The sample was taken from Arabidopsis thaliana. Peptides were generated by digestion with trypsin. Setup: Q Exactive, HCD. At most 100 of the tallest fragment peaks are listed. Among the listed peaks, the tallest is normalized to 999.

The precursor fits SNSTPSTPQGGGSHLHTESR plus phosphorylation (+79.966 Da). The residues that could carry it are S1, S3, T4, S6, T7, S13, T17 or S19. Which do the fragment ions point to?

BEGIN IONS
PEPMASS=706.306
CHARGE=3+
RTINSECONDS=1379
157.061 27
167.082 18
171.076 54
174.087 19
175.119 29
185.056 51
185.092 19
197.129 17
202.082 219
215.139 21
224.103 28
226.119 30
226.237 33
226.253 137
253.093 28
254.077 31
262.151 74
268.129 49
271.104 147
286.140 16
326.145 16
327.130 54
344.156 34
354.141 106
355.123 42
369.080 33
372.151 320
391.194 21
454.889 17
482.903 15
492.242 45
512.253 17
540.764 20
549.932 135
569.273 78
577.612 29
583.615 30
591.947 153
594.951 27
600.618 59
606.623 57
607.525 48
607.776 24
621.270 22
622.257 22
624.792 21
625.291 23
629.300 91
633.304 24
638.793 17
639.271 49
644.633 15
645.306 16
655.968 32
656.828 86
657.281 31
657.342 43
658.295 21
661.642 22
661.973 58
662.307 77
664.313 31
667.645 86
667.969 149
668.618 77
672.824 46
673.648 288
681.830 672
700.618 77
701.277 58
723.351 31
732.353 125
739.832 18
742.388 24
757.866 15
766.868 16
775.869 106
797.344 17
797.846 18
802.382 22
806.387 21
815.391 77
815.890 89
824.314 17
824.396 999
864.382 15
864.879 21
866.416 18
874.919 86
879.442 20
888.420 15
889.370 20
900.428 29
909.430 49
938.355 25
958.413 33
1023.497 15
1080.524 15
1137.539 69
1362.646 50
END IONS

The position is S3, as in SNS[+79.9663]TPSTPQGGGSHLHTESR. When tested against b3 at 369.080 and y17^2 at 874.919, the placement at S3 holds and the placement at T4 does not. b2 at 202.082 and y18^2 at 958.413 will fit S3 but will not fit S1. What is seen for y15^2 at 775.869, y16^2 at 824.396 and y17^2 at 874.919 fits S3 and does not fit S6.

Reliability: very strong, 98%
Identified fragments:
int PS-H2O	167.082
a2	174.087
y1	175.119
b2-NH3	185.056
int PS	185.092
b2	202.082
int PQ	226.119
y2	262.151
int TPS-H2O	268.129
b3-H3PO4	271.104
int TPS	286.140
b3	369.080
b4-H3PO4	372.151
y3	391.194
y4	492.242
y9^2	512.253
y10^2	540.764
y11^2	569.273
y17^3	583.615
y12-NH3^2	624.792
y12-NH3^2 isotope	625.291
y5	629.300
y12^2	633.304
b7-H3PO4	657.281
y13-H2O^2	672.824
parent-H3PO4^3	673.648
y13^2	681.830
y14-H2O^2	723.351
y14^2	732.353
y6	742.388
y15-H2O^2	766.868
y15^2	775.869
y16-H2O^2	815.391
y16-NH3^2	815.890
y16^2	824.396
y17^2	874.919
y7	879.442
y18-H3PO4^2	909.430
y18^2	958.413
y9	1023.497
y10	1080.524
y11	1137.539
y13	1362.646